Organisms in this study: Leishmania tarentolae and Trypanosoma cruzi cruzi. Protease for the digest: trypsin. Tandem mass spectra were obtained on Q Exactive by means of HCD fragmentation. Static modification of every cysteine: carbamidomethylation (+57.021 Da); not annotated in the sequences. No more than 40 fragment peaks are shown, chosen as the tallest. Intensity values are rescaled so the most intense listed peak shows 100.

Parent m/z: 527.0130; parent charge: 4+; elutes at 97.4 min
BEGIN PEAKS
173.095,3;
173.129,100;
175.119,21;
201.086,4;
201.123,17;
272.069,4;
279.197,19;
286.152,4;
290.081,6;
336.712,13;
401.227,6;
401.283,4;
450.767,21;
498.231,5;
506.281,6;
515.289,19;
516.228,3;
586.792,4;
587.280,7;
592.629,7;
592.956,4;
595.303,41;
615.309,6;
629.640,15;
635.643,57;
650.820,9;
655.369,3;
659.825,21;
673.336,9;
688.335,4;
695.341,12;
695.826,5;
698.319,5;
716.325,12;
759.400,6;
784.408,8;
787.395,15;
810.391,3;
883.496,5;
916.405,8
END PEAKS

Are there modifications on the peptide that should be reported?
No, none to report.

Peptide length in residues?
17 residues in total.

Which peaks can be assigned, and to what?
175.119 = y(1) +R | 401.283 = y(3) +LL | 279.197 = y(4)²⁺ +R | 336.712 = y(5)²⁺ +D | 450.767 = y(7)²⁺ +VE | 515.289 = y(8)²⁺ +E | 595.303 = y(9)²⁺ +C | 659.825 = y(10)²⁺ +E | 695.341 = y(11)²⁺ +A | 810.391 = y(13)²⁺ +ET | 592.629 = y(14)³⁺ +R | 635.643 = y(15)³⁺ +E | 673.336 = y(16)³⁺ +L | 201.123 = b(2) +SL | 615.309 = b(5) +ERE | 787.395 = b(7) +TA | 883.496 = y(7)-NH3 | 506.281 = y(8)-H2O²⁺ | 586.792 = y(9)-NH3²⁺ | 650.820 = y(10)-H2O²⁺ | 173.129 = a(2) | 759.400 = a(7) | 201.086 = int. AE | 272.069 = int. EC-H2O | 286.152 = int. ER | 290.081 = int. EC

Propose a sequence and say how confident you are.
1. SLERETAECEVEDRLLR	0.99

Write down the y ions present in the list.
y1, y3, y4, y5, y7, y8, y9, y10, y11, y13, y14, y15 and y16.

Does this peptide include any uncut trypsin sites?
Total missed: 2 (after R4 and R14).

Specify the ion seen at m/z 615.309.
For m/z 615.309, the assignment is b(5): the first 5 residues (SLERE), charge 1+.